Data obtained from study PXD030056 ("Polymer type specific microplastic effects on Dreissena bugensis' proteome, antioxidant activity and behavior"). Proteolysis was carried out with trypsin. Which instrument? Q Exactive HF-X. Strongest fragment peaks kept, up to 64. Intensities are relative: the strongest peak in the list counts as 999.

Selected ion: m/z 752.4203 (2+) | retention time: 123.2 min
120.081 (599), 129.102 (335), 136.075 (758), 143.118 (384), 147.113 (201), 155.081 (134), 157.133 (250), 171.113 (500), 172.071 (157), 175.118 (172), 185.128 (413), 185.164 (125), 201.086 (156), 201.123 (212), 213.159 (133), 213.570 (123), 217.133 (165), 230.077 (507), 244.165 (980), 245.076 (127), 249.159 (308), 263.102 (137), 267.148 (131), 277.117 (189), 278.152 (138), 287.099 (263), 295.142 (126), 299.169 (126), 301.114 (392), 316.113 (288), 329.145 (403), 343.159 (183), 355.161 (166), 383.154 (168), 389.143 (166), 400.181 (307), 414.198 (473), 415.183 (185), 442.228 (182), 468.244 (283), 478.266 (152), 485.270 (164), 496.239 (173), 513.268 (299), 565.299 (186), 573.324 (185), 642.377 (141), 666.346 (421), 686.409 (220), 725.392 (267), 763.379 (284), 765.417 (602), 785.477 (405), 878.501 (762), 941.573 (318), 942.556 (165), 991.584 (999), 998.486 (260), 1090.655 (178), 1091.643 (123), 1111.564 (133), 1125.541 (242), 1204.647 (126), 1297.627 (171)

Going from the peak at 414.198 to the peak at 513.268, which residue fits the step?
The separation is 99.070, consistent with valine (V) at residue mass 99.068.

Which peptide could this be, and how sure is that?
IANDVIIVTSSLMK [90%]

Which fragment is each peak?
991.584 -> y9, 878.501 -> y8, 765.417 -> y7, 414.198 -> b4, 666.346 -> y6, 185.128 -> b2, 329.145 -> NDV internal, 301.114 -> AND internal, 129.102 -> y1-H2O, 400.181 -> ANDV internal, 513.268 -> b5, 157.133 -> a2, 147.113 -> y1, 565.299 -> y5, 442.228 -> NDVI internal, 1090.655 -> y10, 496.239 -> b5-NH3, 485.270 -> a5, 478.266 -> y4, 278.152 -> y2, 299.169 -> b3

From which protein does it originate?
Coatomer subunit gamma (DPMN_129937, A0A9D4JYQ5, Dreissena polymorpha), residues 46 to 59.

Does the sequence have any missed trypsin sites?
None were missed.